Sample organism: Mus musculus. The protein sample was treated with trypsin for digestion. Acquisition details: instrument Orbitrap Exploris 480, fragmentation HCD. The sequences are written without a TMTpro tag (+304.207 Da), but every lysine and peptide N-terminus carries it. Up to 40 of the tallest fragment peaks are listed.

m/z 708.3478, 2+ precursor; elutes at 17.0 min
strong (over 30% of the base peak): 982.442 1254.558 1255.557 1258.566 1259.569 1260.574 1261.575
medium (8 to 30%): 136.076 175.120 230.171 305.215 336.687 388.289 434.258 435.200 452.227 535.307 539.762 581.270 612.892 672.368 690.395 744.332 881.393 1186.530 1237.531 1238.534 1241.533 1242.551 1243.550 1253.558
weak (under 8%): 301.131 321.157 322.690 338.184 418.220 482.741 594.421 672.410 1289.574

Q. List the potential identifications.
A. ETHYENYR, 0.99

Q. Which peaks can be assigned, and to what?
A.
982.442: y7
452.227: y3
175.120: y1
305.215: intact tag
672.368: b3
881.393: y6
434.258: b1
136.076: imm(Y)
435.200: y3-NH3
535.307: b2
744.332: y5
539.762: b6^2+
581.270: y4
338.184: y2
321.157: y2-NH3
418.220: b4^2+
482.741: b5^2+